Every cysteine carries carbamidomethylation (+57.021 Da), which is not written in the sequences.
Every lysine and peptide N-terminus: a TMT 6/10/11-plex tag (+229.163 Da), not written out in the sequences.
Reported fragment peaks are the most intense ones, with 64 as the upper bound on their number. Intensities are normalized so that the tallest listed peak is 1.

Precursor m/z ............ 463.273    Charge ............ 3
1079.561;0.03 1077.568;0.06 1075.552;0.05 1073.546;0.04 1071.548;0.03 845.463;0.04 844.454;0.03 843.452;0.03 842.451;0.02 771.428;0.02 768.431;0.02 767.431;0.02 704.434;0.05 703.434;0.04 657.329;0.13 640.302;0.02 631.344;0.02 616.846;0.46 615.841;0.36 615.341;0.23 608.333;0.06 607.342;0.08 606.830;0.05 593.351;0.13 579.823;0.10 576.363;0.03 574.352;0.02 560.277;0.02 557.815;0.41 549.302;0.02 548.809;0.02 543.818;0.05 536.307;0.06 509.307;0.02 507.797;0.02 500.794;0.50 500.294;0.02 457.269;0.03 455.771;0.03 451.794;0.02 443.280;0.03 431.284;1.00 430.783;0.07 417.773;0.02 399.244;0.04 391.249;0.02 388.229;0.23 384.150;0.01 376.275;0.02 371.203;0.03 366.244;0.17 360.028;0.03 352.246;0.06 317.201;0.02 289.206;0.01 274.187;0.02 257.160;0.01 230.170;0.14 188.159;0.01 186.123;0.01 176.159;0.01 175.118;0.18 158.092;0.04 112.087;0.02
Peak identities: y1 +R 175.118 | y2 +V 274.187 | y3 +N 388.229 | y5 +GD 560.277 | y6 +P 657.329 | y7 2+ +K 507.797 | y8 2+ +G 536.307 | b1 +S 317.201 | b3 2+ +GK 366.244 | b5 2+ +PG 443.280 | b6 2+ +D 500.794 | b7 2+ +N 557.815 | y1-NH3 158.092 | y2-NH3 257.160 | y3-NH3 371.203 | y6-NH3 640.302 | b7-H2O 2+ 548.809 | b7-NH3 2+ 549.302 | a1 289.206 | precursor-H2O 3+ 457.269 | internal-PGDN 384.150 | R-NH3 immonium 112.087 | whole tag 230.170
Sequence: SGKPGDNVR
ID confidence: very strong, 99%
Close rivals: none found
Modifications: only the fixed ones; Calculated monoisotopic mass: 1386.7985 Da; Intensity explained: 38%; Bond coverage: 8 of 8; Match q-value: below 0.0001; Protein: Succinyl-CoA:3-ketoacid-coenzyme A transferase (OXCT1, A0ABI7Z1F6); Neutral mass: 1386.797 Da; Stretches of unproven order: none

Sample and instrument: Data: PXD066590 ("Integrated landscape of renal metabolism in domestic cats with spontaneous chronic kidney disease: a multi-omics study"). Taxon: Felis catus. Sample details: material: kidney cortex. Peptides were produced with trypsin as the protease. These spectra were measured on Orbitrap Fusion Lumos.